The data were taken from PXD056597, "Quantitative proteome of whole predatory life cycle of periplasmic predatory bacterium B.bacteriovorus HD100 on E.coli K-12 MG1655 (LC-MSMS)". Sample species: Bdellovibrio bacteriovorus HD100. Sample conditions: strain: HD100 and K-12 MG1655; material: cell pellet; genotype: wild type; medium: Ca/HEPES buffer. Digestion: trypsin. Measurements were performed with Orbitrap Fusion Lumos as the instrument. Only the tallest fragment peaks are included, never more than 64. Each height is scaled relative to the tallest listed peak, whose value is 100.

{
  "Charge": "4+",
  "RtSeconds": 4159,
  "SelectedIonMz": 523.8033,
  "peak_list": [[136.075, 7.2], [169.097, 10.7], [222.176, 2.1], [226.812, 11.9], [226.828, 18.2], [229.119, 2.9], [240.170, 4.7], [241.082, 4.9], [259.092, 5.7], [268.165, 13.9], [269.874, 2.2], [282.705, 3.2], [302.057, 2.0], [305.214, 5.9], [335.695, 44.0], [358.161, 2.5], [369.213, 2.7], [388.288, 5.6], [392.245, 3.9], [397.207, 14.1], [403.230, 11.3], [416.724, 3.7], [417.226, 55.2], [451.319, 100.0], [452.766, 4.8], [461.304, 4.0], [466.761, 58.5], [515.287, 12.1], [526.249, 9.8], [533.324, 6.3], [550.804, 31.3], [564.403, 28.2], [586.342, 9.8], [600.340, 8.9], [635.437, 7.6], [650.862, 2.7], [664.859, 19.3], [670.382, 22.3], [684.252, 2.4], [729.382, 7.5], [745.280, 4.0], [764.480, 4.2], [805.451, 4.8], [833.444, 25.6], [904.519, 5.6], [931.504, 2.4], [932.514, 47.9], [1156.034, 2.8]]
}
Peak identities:
y1+ +K(tmtpro)	451.32
y2+ +I	564.40
y2++	282.71
y3+ +A	635.44
y4+ +E	764.48
b2+ +(tmtpro)-VE	533.32
b3+ +H	670.38
b3++	335.70
b4+ +Y	833.44
b4++	417.23
b5+ +V	932.51
b5++	466.76
b6++ +P	515.29
b7++ +A	550.80
b8++ +V	600.34
b9++ +E	664.86
b10++ +E	729.38
a4+	805.45
a5+	904.52
internal PA	169.10
internal VE	229.12
internal EE-H2O	241.08
internal EE	259.09
internal VPA	268.17
internal VEE	358.16
internal PAVE	397.21
internal PAVEE	526.25
immonium Y	136.08
whole tag	305.21
Peptide matches:
#1 (tmtpro)-VEHYVPAVEEAIK(tmtpro) (confidence 99%)
Modified residues: a TMTpro tag on the N-terminus and a TMTpro tag on K13
Theoretical neutral mass: 2091.1861 Da
Precursor error: -1.0 ppm
Matched intensity: 85%
Source protein: Peptidyl-dipeptidase (dcp, Q6MII6)
Order not fixed by the main ion series: V1-E2